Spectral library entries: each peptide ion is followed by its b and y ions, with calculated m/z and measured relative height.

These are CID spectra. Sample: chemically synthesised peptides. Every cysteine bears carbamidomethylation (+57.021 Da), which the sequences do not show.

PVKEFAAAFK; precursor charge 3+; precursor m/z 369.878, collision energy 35
147.113   17 y_1
183.113   6 y_3 2+
197.128   10 b_2
218.631   21 y_4 2+
227.637   13 b_4 2+
254.150   6 y_5 2+
294.181   18 y_2
301.171   26 b_5 2+
325.223   7 b_3
327.684   12 y_6 2+
336.689   30 b_6 2+
365.218   2 y_3
372.208   1 b_7 2+
407.727   8 b_8 2+
436.255   100 y_4
454.266   10 b_4
456.253   39 y_8 2+
481.261   7 b_9 2+
505.787   38 y_9 2+
507.293   39 y_5
601.334   5 b_5
654.361   7 y_6
672.372   8 b_6
743.409   4 b_7
783.404   11 y_7
814.446   7 b_8

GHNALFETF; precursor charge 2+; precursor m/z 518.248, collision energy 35
166.086   55 y_1
267.134   54 y_2
309.131   1 b_3
380.168   4 b_4
385.185   1 b_7 2+
396.177   27 y_3
435.709   97 b_8 2+
489.738   17 y_8 2+
493.252   37 b_5
543.245   25 y_4
640.320   50 b_6
656.329   3 y_5
769.363   69 b_7
841.409   1 y_7
870.410   100 b_8

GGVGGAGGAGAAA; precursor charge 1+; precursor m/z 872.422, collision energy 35
328.162   2 b_5
399.199   1 b_6
417.209   4 y_6
456.220   3 b_7
474.231   15 y_7
513.242   7 b_8
545.268   6 y_8
584.279   14 b_9
602.289   28 y_9
641.300   8 b_10
712.337   52 b_11
758.379   15 y_11
783.374   100 b_12

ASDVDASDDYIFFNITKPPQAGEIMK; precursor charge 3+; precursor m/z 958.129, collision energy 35
373.172   3 b_4
485.755   5 y_9 2+
488.199   3 b_5
549.802   2 y_10 2+
559.236   4 b_6
600.326   2 y_11 2+
646.268   2 b_7
656.868   2 y_12 2+
713.890   5 y_13 2+
761.295   1 b_8
787.424   5 y_14 2+
860.958   13 y_15 2+
917.500   6 y_16 2+
970.503   13 y_9
999.032   6 y_17 2+
1000.468   1 b_18 2+
1039.385   1 b_10
1056.545   10 y_18 2+
1114.059   26 y_19 2+
1148.542   1 b_21 2+
1152.469   2 b_11
1157.575   64 y_20 2+
1193.093   41 y_21 2+
1241.574   7 b_23 2+
1250.607   100 y_22 2+
1300.141   13 y_23 2+
1357.655   8 y_24 2+

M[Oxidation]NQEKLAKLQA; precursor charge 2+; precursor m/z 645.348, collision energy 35
218.114   12 y_2
262.086   9 b_2
331.198   18 y_3
386.258   6 y_7 2+
390.144   15 b_3
416.205   3 b_7 2+
459.293   32 y_4
480.253   12 b_8 2+
514.809   6 y_9 2+
519.187   32 b_4
530.330   32 y_5
536.795   41 b_9 2+
600.824   100 b_10 2+
760.366   18 b_6
771.509   18 y_7
831.403   38 b_7
900.551   15 y_8
959.498   38 b_8
1028.610   6 y_9
1072.582   41 b_9

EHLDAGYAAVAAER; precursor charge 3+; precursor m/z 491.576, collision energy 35
175.119   2 y_1
273.156   14 y_5 2+
304.162   15 y_2
308.674   10 y_6 2+
312.143   1 b_6 2+
344.193   10 y_7 2+
375.199   66 y_3
380.193   3 b_3
393.674   5 b_7 2+
425.725   3 y_8 2+
429.193   45 b_8 2+
446.236   100 y_4
454.235   11 y_9 2+
464.712   63 b_9 2+
514.246   84 b_10 2+
545.304   46 y_5
547.267   3 y_11 2+
549.764   64 b_11 2+
566.257   3 b_5
585.283   33 b_12 2+
603.809   2 y_12 2+
616.341   25 y_6
623.278   9 b_6
649.804   12 b_13 2+
672.339   4 y_13 2+
687.378   8 y_7
786.342   11 b_7
857.379   16 b_8
928.416   21 b_9